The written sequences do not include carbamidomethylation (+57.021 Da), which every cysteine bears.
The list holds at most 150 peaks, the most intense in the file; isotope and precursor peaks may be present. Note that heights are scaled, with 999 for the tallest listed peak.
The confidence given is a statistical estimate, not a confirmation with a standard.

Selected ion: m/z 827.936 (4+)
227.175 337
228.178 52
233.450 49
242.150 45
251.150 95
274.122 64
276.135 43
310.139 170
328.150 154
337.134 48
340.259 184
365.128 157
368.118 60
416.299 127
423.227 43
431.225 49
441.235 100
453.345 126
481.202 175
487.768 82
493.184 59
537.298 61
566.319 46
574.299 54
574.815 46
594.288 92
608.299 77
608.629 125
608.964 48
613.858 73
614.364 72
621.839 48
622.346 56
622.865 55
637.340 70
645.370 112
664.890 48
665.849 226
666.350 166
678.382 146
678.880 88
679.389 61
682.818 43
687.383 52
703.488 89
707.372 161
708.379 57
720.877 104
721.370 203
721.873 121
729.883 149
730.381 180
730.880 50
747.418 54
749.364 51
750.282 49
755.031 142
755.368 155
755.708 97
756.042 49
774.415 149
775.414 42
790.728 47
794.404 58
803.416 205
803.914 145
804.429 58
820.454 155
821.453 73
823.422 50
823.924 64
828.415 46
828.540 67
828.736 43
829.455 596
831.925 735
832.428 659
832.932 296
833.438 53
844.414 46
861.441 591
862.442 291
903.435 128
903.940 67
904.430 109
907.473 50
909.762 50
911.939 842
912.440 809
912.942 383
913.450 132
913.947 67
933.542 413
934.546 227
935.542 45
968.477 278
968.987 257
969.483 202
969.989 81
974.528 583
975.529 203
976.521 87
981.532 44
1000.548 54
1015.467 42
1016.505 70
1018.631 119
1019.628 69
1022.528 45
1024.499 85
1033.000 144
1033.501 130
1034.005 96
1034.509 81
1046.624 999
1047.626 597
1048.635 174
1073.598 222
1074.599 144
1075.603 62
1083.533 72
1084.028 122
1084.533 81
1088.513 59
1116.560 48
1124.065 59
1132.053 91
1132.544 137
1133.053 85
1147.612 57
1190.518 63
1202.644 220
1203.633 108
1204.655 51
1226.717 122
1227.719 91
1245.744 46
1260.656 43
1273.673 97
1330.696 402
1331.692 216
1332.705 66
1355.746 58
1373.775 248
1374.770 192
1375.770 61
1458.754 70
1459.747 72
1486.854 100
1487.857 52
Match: LLILIHDDLPTELCGFQGAEVLSENDLKR 0.99
Modified residues: only the fixed ones; Explained intensity: 87%; Organism: Homo sapiens
Ion assignments: 227.175 -> b2; 228.178 -> b2 isotope; 251.150 -> int(IH); 274.122 -> int(LC); 276.135 -> int(FQ); 310.139 -> int(PTE-H2O); 328.150 -> int(PTE); 340.259 -> b3; 365.128 -> int(CGF); 368.118 -> int(HDD); 416.299 -> y3; 431.225 -> y7^2; 441.235 -> int(LPTE); 453.345 -> b4; 481.202 -> int(IHDD); 487.768 -> y8^2; 493.184 -> int(CGFQ); 537.298 -> y9^2; 608.299 -> y16^3; 608.629 -> y16^3 isotope; 608.964 -> y16^3 2nd isotope; 613.858 -> b11-H2O^2; 614.364 -> b11-H2O^2 isotope; 622.865 -> b11^2; 637.340 -> y11^2; 645.370 -> y5; 665.849 -> y12^2; 666.350 -> y12^2 isotope; 678.382 -> b12-H2O^2; 678.880 -> b12-H2O^2 isotope; 679.389 -> b12-H2O^2 2nd isotope; 687.383 -> b12^2; 703.488 -> b6; 720.877 -> y13-H2O^2; 721.370 -> y13-NH3^2; 721.873 -> y13-NH3^2 isotope; 729.883 -> y13^2; 730.381 -> y13^2 isotope; 730.880 -> y13^2 2nd isotope; 755.031 -> y20^3; 755.368 -> y20^3 isotope; 755.708 -> y20^3 2nd isotope; 756.042 -> y20^3 3rd isotope; 774.415 -> y6; 775.414 -> y6 isotope; 794.404 -> y14-H2O^2; 803.416 -> y14^2; 803.914 -> y14^2 isotope; 804.429 -> y14^2 2nd isotope; 823.422 -> prec-H2O^4; 831.925 -> y15^2; 832.428 -> y15^2 isotope; 832.932 -> y15^2 2nd isotope; 833.438 -> y15^2 3rd isotope; 844.414 -> y7-NH3; 861.441 -> y7; 862.442 -> y7 isotope; 903.435 -> y16-NH3^2; 903.940 -> y16-NH3^2 isotope; 904.430 -> y16-NH3^2 2nd isotope; 911.939 -> y16^2; 912.440 -> y16^2 isotope; 912.942 -> y16^2 2nd isotope; 913.450 -> y16^2 3rd isotope; 933.542 -> b8; 934.546 -> b8 isotope; 935.542 -> b8 2nd isotope; 968.477 -> y17^2; 968.987 -> y17^2 isotope; 969.483 -> y17^2 2nd isotope; 969.989 -> y17^2 3rd isotope; 974.528 -> y8; 975.529 -> y8 isotope; 976.521 -> y8 2nd isotope; 1018.631 -> a9; 1019.628 -> a9 isotope; 1024.499 -> y18-NH3^2; 1033.000 -> y18^2; 1033.501 -> y18^2 isotope; 1034.005 -> y18^2 2nd isotope; 1034.509 -> y18^2 3rd isotope; 1046.624 -> b9; 1047.626 -> b9 isotope; 1048.635 -> b9 2nd isotope; 1073.598 -> y9; 1074.599 -> y9 isotope; 1075.603 -> y9 2nd isotope; 1083.533 -> y19^2; 1084.028 -> y19^2 isotope; 1084.533 -> y19^2 2nd isotope; 1132.053 -> y20^2; 1132.544 -> y20^2 isotope; 1133.053 -> y20^2 2nd isotope; 1202.644 -> y10; 1203.633 -> y10 isotope; 1204.655 -> y10 2nd isotope; 1226.717 -> b11-H2O; 1227.719 -> b11-H2O isotope; 1273.673 -> y11; 1330.696 -> y12; 1331.692 -> y12 isotope; 1332.705 -> y12 2nd isotope; 1355.746 -> b12-H2O; 1373.775 -> b12; 1374.770 -> b12 isotope; 1375.770 -> b12 2nd isotope; 1458.754 -> y13; 1459.747 -> y13 isotope; 1486.854 -> b13; 1487.857 -> b13 isotope

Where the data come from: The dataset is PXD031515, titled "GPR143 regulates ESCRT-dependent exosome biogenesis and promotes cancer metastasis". Sampled organism(s): Homo sapiens. Instrument for these spectra: Q Exactive.